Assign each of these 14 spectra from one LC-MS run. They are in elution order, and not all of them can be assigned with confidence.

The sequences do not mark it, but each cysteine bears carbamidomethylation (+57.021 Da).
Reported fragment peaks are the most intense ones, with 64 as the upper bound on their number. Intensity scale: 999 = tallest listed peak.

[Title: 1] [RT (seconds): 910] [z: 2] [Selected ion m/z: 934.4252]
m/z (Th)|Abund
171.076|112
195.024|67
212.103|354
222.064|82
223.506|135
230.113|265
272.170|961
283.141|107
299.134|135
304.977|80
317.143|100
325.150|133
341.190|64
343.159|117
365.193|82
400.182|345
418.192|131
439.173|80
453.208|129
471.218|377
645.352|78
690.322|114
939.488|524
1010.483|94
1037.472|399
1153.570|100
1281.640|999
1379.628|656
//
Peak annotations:
171.08 → b2-H2O
212.10 → internal TQ-H2O
230.11 → internal TQ
272.17 → y2
299.13 → b3-H2O
317.14 → b3
341.19 → y3-H3PO4
343.16 → internal APSS
400.18 → b4-H2O
418.19 → b4
439.17 → y3
471.22 → b5-H2O
690.32 → y13²⁺
939.49 → y9-H3PO4
1037.47 → y9
1281.64 → y13-H3PO4
1379.63 → y13
Top candidate: STQTAPSSAPSTGQKS[Phospho]PR, strong
Molecular formula: C72H123N24O32P | Precursor mass error: -6.1 ppm | Explained intensity: 84% | Species: Mus musculus | Order not shown by the fragments: S1-Q3, P6-A9, P10-K15, P17-R18

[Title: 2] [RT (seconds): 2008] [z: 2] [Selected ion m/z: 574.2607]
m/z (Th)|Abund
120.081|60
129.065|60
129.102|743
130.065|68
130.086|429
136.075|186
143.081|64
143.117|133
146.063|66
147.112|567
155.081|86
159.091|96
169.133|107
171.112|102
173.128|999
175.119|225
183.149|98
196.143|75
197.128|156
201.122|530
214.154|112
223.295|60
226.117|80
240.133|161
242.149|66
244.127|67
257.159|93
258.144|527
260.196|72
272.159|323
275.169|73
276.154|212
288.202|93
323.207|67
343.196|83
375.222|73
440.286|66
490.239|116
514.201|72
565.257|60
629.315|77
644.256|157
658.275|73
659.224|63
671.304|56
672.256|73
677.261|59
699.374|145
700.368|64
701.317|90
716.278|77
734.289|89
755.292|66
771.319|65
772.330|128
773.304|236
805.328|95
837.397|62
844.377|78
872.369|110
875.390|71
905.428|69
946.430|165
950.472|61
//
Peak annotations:
129.07 → internal AG
129.10 → y1-H2O
130.09 → y1-NH3
136.08 → Y immonium
143.08 → internal AA
147.11 → y1
173.13 → a2
201.12 → b2
258.14 → y2-H2O
272.16 → b3
276.15 → y2
343.20 → b4
375.22 → y3
514.20 → y4
565.26 → prec-H2O²⁺
716.28 → y6-H2O
734.29 → y6
755.29 → b8-H2O
773.30 → b8
805.33 → y7
844.38 → a9
872.37 → b9
Top candidate: SLAAAGYDVEK plus an aluminium ion in place of three protons (+23.958 Da), site not determined, strong
Species: Mus musculus

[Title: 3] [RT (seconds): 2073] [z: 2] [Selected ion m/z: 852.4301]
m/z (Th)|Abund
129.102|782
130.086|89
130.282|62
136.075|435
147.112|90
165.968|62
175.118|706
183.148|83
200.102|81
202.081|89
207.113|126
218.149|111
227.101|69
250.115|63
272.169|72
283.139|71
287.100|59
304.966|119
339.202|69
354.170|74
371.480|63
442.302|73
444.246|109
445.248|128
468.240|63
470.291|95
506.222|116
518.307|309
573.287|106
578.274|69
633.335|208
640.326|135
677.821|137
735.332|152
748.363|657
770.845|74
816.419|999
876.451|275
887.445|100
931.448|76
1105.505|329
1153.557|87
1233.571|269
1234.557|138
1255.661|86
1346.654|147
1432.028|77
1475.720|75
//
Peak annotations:
175.12 → y1
339.20 → b3-H2O
442.30 → a4
470.29 → b4
816.42 → y8
887.45 → b8
931.45 → y9
1105.51 → y11
1233.57 → y12
1255.66 → b12
1346.65 → y13
1475.72 → y14
Top candidate: KVEIQSSDPSALASDR isolated at M+1, very strong
Molecular formula: C70H119N21O28 | Explained intensity: 36% | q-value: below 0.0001 | Species: Mus musculus | Order not shown by the fragments: K1-V2, P9-L12, A13-D15

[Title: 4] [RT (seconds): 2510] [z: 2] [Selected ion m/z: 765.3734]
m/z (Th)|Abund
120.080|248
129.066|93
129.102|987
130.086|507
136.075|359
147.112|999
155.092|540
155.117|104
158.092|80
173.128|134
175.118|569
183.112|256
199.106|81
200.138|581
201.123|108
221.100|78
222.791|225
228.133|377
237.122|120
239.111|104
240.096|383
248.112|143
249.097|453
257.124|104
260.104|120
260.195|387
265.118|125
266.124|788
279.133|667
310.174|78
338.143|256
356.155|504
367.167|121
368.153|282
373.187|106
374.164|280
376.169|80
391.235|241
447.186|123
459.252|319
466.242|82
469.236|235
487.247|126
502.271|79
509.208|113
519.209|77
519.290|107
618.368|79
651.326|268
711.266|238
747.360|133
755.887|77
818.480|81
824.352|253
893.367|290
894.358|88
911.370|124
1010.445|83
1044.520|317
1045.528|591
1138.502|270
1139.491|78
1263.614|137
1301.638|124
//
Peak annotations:
129.10 → y1-H2O
130.09 → y1-NH3
147.11 → y1
248.11 → b2-H2O
249.10 → b2-NH3
260.20 → y2
266.12 → b2
373.19 → internal QML
376.17 → b3-H2O
391.24 → y3
447.19 → b8-H2O²⁺
502.27 → y4-NH3
509.21 → b4
519.29 → y4
618.37 → y5
711.27 → b6
818.48 → y7
824.35 → b7
893.37 → b8-H2O
894.36 → b8-NH3
911.37 → b8
1010.45 → b9
1138.50 → b10
1263.61 → y11
Top candidate: HQQDSDLSVQMLK isolated at M+1, very strong
Molecular formula: C63H105N19O23S | Explained intensity: 42% | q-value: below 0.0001 | Species: Mus musculus | Order not shown by the fragments: H1-Q2, Q3-D4, S5-D6

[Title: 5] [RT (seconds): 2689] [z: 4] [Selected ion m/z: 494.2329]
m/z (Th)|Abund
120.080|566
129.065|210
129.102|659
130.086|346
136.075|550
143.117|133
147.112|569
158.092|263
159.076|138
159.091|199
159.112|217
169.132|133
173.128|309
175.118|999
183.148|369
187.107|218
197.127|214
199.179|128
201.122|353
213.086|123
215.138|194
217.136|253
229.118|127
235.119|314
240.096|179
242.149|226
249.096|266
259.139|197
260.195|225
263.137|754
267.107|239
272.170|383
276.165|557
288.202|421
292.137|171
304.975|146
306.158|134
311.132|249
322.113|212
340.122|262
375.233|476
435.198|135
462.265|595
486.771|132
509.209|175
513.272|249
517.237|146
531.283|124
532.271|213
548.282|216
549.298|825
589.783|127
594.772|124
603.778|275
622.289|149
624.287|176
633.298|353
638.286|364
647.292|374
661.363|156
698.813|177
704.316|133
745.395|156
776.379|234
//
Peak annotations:
120.08 → F immonium
158.09 → y1-NH3
175.12 → y1
259.14 → y2-NH3
276.17 → y2
375.23 → y3
462.27 → y4
531.28 → y5-H2O
532.27 → y5-NH3
549.30 → y5
594.77 → b9-H2O²⁺
603.78 → b9²⁺
638.29 → b10-H2O²⁺
647.29 → b10²⁺
Top candidate: EFRPFRDEESMSSVTR isolated at M+1, strong
Molecular formula: C83H129N25O29S | Explained intensity: 33% | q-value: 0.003 | Species: Mus musculus | Order not shown by the fragments: E1-E9

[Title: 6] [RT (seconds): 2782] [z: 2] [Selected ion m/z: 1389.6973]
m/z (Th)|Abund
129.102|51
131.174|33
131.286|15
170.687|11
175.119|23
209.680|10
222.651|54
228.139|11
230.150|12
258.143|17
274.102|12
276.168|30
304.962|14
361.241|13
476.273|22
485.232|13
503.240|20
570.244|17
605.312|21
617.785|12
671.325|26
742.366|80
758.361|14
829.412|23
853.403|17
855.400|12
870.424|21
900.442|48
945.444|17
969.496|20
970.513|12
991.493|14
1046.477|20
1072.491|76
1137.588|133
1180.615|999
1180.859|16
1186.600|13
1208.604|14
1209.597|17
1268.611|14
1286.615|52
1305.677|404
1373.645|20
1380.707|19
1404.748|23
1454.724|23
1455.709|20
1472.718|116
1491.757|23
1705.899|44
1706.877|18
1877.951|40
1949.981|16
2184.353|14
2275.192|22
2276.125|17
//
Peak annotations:
129.10 → y1-H2O
230.15 → b2
274.10 → internal GDT
361.24 → y3
476.27 → y4
485.23 → b5-H2O
503.24 → b5
605.31 → y5
671.33 → b7
742.37 → y6
758.36 → b8
829.41 → b9
853.40 → y7-NH3
870.42 → y7
900.44 → b10
969.50 → y8
1072.49 → b12
1137.59 → y10
1208.60 → y11
1268.61 → b14-H2O
1286.62 → b14
1305.68 → y12
1373.65 → b15
1380.71 → prec-NH3²⁺
1404.75 → y13
1454.72 → b16-H2O
1455.71 → b16-NH3
1472.72 → b16
1491.76 → y14
1705.90 → y16
1877.95 → y18
2275.19 → y23
Top candidate: TKGDTPASAAGDTLSVPAPAVQHEDTIK isolated at M+1, very strong
Molecular formula: C118H193N33O44 | Explained intensity: 50% | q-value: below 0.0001 | Order not shown by the fragments: T1-K2, G3-T5, P6-A7, G11-D12, T13-L14, P19-A20, T26-K28

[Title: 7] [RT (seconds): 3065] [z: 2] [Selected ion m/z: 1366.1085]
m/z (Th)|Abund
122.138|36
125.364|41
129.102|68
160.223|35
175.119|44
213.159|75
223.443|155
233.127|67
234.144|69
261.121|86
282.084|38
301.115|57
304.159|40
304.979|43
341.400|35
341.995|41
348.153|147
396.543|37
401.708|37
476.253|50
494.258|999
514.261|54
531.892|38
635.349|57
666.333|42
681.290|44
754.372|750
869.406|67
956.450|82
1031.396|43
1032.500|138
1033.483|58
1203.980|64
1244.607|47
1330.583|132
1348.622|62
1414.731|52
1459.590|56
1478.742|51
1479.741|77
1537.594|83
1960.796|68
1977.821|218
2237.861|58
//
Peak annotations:
129.10 → y1-H2O
213.16 → b2
233.13 → internal PY-CO
234.14 → y2
261.12 → internal PY
348.15 → internal PYS
476.25 → y4-H2O
494.26 → y4
635.35 → b6
754.37 → y6
869.41 → y7
956.45 → y8
1330.58 → y11
1960.80 → b17-NH3
1977.82 → b17
Top candidate: IVLN[Deamidated]GHEEQNHESTWSDPYPYSK, strong
Molecular formula: C121H171N31O42 | Precursor mass error: -6.3 ppm | Explained intensity: 65% | Species: Mus musculus | Order not shown by the fragments: I1-V2, L3-H6, E7-E12, S13-W15, P18-Y19, P20-Y21, S22-K23

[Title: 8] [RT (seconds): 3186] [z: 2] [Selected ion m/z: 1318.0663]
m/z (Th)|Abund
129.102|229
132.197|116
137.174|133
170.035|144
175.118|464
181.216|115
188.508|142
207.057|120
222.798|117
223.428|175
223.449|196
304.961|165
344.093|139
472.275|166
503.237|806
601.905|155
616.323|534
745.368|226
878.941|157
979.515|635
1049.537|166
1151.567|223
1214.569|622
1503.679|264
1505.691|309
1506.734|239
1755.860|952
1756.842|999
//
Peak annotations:
175.12 → y1
503.24 → y4
616.32 → y5
745.37 → y6
1214.57 → y11
1503.68 → y14
Top candidate: GGALEGDSEESVSSN[Deamidated]GGHFAELPCAR isolated at M+1, weak

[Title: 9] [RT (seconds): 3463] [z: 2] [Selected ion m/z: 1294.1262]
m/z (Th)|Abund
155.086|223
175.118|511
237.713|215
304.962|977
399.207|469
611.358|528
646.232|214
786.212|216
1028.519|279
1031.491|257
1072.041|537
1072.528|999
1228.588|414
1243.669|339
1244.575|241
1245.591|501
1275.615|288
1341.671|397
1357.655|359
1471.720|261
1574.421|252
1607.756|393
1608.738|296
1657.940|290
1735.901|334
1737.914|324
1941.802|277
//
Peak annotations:
175.12 → y1
399.21 → y3
611.36 → y5
1028.52 → y10
1228.59 → y12
1244.58 → b11
1341.67 → y13
1357.66 → b12
1607.76 → y15
Top candidate: YLLEGTAETHELAEGSSADVLHSR isolated at M+2, strong
Molecular formula: C110H173N31O41 | Explained intensity: 35% | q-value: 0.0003 | Species: Mus musculus | Order not shown by the fragments: Y1-T9, H10-E11, A13-E14, G15-D19, V20-L21, H22-S23

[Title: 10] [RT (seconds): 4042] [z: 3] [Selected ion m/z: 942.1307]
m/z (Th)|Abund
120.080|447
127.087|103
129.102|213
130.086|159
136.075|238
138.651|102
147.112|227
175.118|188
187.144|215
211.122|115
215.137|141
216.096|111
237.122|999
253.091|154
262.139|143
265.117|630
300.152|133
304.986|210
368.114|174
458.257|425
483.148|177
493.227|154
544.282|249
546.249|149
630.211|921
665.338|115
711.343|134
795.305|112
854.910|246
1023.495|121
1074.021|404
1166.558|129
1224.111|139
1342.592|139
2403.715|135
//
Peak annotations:
136.08 → Y immonium
175.12 → y1
187.14 → internal LT-CO
215.14 → internal LT
216.10 → internal QS
237.12 → a2
265.12 → b2
300.15 → internal LDA
493.23 → b4
544.28 → y5
546.25 → b5-H2O
854.91 → y16²⁺
1023.50 → y19²⁺
1074.02 → y20²⁺
Top candidate: TYLDALTHTVPLRPAGAEEEDQSGPR isolated at M+1, strong
Molecular formula: C121H191N35O43 | Explained intensity: 47% | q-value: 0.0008 | Order not shown by the fragments: T1-Y2, L3-D4, A5-L6, H8-V10, P11-D21, Q22-P25

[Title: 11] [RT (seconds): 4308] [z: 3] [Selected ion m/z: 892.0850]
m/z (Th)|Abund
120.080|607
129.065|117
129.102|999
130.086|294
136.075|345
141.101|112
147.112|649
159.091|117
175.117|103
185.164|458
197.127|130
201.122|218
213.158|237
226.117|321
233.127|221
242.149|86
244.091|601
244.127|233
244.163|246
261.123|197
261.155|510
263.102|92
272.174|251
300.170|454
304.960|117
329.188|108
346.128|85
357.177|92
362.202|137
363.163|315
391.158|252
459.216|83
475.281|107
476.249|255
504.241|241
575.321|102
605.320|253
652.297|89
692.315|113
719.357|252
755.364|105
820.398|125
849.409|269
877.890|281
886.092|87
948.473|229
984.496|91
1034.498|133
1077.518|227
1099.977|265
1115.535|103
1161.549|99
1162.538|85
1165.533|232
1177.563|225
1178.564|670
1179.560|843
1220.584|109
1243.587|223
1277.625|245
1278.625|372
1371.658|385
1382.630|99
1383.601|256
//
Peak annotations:
129.10 → y1-H2O
130.09 → y1-NH3
147.11 → y1
185.16 → a2
213.16 → b2
244.13 → y2-NH3
261.16 → y2
362.20 → y3
475.28 → y4
719.36 → y6
820.40 → y7
877.89 → b14²⁺
886.09 → prec-NH3³⁺
984.50 → b8
1034.50 → y9
1099.98 → b18²⁺
1115.54 → b9
1165.53 → y10
1243.59 → b10
1371.66 → b11
Top candidate: VLEDIREEMQQHMDVTEDLTNK isolated at M+1, very strong
Molecular formula: C110H181N31O42S2 | Explained intensity: 36% | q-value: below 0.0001 | Species: Mus musculus | Order not shown by the fragments: V1-L2, E3-E8, E17-D18

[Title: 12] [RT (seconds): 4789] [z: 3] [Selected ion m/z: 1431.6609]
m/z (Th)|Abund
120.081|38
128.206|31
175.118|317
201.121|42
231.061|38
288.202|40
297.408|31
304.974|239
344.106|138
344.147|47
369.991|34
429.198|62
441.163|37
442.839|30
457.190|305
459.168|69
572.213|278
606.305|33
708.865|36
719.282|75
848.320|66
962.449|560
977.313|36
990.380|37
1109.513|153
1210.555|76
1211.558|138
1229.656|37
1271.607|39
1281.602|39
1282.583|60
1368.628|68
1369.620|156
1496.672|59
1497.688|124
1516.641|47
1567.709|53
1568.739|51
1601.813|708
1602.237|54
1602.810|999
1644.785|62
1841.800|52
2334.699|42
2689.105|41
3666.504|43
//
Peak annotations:
120.08 → F immonium
175.12 → y1
288.20 → y2
606.31 → b10²⁺
962.45 → b16²⁺
1281.60 → b11-NH3
1369.62 → y24²⁺
1497.69 → y26²⁺
Top candidate: LPPQQHIYAYSQQMHTPPVQSSSACMFSQEMYGPPLR isolated at M+1, weak

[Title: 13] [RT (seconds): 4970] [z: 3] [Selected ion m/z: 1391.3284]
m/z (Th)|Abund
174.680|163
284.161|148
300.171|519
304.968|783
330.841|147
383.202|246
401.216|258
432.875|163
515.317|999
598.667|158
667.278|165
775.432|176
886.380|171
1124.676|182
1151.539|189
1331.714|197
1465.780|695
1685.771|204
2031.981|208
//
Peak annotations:
300.17 → b2
383.20 → b3-H2O
401.22 → b3
515.32 → y5
1124.68 → y10
1465.78 → y13
Top candidate: LWTLSANDMEDDSVDLIDSDELLDPEDLKRPDPASLK isolated at M+1, weak

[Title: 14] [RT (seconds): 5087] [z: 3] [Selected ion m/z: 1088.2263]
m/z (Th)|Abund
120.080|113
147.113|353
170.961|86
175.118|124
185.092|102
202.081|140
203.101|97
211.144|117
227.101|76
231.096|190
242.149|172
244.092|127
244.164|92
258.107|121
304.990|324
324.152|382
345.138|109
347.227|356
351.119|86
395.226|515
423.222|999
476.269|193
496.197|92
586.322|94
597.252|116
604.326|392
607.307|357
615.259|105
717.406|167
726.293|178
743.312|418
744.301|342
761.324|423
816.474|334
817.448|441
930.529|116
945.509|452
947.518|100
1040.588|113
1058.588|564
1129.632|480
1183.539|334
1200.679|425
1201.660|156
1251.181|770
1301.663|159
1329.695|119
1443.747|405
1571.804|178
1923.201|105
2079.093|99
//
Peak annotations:
147.11 → y1
185.09 → internal PS
202.08 → internal NS
203.10 → a2
211.14 → internal PI
227.10 → internal EP
231.10 → b2
242.15 → internal LQ
244.09 → internal EN
258.11 → internal QE
324.15 → internal EPP
345.14 → b3
347.23 → y3
395.23 → internal PSPI
423.22 → internal PPEV
476.27 → y4
586.32 → y5-H2O
604.33 → y5
607.31 → internal PPEVPS
615.26 → b6-NH3
717.41 → y6
743.31 → b7-H2O
744.30 → b7-NH3
761.32 → b7
816.47 → y7
945.51 → y8
1040.59 → y9-H2O
1058.59 → y9
1129.63 → y10
1183.54 → b11
1200.68 → y11
1251.18 → y23²⁺
1329.70 → y12
1443.75 → y13
1571.80 → y14
2079.09 → y19
Top candidate: TENSSLEPPEVPSPILQNEAALEVLQESIK isolated at M+1, very strong
Molecular formula: C142H233N35O52 | Explained intensity: 82% | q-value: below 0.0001 | Species: Mus musculus | Order not shown by the fragments: T1-E2, S4-E7, P8-V11, P12-L16, S28-I29

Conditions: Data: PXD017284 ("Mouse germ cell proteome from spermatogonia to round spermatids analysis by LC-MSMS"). Sample species: Mus musculus. Recorded for this sample: material: male germ cells; fraction: fraction 1. The peptides result from digestion with trypsin. Fragmentation by HCD; spectra measured on Q Exactive HF.